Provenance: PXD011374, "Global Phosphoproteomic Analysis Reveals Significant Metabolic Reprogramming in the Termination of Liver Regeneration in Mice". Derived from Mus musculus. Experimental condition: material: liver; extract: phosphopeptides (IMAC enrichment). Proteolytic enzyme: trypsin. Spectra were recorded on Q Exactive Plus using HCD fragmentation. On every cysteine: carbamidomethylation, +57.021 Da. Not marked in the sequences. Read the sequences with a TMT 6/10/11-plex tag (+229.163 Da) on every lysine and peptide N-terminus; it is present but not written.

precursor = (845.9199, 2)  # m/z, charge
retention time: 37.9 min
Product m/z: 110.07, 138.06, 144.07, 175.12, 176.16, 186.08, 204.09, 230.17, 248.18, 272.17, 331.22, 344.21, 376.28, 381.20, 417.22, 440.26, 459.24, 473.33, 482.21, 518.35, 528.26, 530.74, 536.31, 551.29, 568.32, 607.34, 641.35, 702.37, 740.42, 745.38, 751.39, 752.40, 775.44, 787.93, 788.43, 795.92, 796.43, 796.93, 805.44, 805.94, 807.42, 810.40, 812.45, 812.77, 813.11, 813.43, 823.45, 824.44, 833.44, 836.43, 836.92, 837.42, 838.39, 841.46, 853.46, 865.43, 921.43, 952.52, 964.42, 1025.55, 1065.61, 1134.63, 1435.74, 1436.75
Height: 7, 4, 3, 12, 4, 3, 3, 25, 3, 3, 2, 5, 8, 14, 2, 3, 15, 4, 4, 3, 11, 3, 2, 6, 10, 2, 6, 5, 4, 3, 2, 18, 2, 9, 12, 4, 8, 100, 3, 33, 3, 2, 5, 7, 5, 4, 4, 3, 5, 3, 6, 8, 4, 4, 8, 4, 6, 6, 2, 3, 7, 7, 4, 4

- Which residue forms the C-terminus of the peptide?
  Arginine, symbol R.

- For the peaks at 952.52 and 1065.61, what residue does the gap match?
  Spacing 113.09 -> leucine or isoleucine (L/I), residue mass 113.08.

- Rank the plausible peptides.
  NDS(ph)IVTPSPPQAR, near certain

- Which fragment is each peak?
  796.93,prec-H3PO4^2+
230.17,cleaved tag
752.40,y7
459.24,b2
175.12,y1
528.26,b3-H3PO4
568.32,y5
853.46,y8
837.42,prec-NH3^2+
1134.63,y11-H3PO4
1065.61,y10
952.52,y9
641.35,b4-H3PO4
921.43,b6-H2O
836.92,prec-H2O^2+
551.29,y5-NH3
344.21,b1
740.42,b5-H3PO4
841.46,b6-H3PO4
838.39,b5
1025.55,b8-H3PO4
836.43,y8-NH3

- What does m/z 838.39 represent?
  m/z 838.39 represents b5, namely the first 5 residues (NDSIV), charge 1+.

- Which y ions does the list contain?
  y1, y5, y7, y8, y9 and y10.

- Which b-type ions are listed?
  b1, b2 and b5.

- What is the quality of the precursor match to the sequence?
  By calculation the m/z is 845.9218, which means an error of -2.2 ppm.